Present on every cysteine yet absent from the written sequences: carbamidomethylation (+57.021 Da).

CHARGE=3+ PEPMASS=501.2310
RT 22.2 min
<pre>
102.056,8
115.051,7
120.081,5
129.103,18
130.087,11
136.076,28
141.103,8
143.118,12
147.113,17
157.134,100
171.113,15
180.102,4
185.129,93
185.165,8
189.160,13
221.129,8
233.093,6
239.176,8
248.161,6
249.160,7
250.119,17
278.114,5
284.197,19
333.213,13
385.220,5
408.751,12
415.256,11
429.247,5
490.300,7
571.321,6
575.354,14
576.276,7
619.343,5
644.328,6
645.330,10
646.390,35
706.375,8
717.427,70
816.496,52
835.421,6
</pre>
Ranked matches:
- NYELM(+15.99)ESEK(+114.04)TK (0.90)
Modifications: oxidation on M5 and a diglycine remnant of ubiquitin on K9
Calculated mass: 1500.6766 Da
Precursor mass error: -3.6 ppm
Bond coverage: 7 of 10
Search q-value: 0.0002
From protein: Erlin-2 (ERLIN2, O94905)
Protein positions: 182-192
Taxon: Homo sapiens
Observed mass: 1500.671 Da
Peak assignments: 136.076 (imm Y), 129.103 (y_1-H2O), 250.119 (a_2), 147.113 (y_1), 130.087 (y_1-NH3), 102.056 (imm E), 706.375 (y_5), 490.300 (y_3), 835.421 (y_6), 248.161 (y_2), 278.114 (b_2), 619.343 (y_4)

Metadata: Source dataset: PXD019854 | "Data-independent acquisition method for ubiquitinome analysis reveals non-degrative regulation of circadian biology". The sample was taken from Homo sapiens. Sample details: strain: U2OS; material: cells; treatment: MG132 (proteasome inhibitor); dose: 10 µM; time: 4 h; medium: DMEM with 10% fetal bovine serum; extract: diGly (K-ε-GG) antibody enrichment; fraction: pool P1. Digestion enzyme: trypsin. Instrument and fragmentation method: Q Exactive, HCD.